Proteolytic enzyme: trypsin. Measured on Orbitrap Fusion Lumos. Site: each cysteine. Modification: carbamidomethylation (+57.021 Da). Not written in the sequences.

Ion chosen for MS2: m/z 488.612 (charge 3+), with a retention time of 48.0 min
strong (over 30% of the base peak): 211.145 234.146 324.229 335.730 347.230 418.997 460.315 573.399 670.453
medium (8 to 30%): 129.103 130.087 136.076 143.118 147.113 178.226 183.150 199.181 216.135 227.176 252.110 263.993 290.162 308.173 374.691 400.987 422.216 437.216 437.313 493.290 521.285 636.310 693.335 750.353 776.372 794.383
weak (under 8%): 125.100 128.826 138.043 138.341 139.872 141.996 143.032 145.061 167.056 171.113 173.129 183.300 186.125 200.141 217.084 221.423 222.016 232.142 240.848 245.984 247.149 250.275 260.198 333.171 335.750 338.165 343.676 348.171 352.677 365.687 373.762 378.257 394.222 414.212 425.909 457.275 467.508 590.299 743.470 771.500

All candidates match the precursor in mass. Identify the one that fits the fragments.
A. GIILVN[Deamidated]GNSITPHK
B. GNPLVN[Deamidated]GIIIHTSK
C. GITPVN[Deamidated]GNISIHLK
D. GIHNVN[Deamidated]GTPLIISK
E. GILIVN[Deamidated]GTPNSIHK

D. Match counts for b and y ions: 2 for A, 2 for B, 3 for C, 15 for D and 2 for E.

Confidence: 99%
Matched peaks: y1-18 129.10; y1-17 130.09; a2 143.12; y1 147.11; b2 171.11; int(PL-28) 183.15; int(LI-28) 199.18; int(PL) 211.15; y2-18 216.14; int(LI) 227.18; y2 234.15; int(HN) 252.11; b3-18 290.16; b3 308.17; int(PLI) 324.23; y6^2+ 335.73; b7-18^2+ 338.17; y3 347.23; a4 394.22; b4 422.22; b9-18^2+ 437.22; int(PLII) 437.31; y4 460.32; a5 493.29; b5 521.29; y5 573.40; b6 636.31; y6 670.45; b7 693.34; y7 771.50; b8-18 776.37; b8 794.38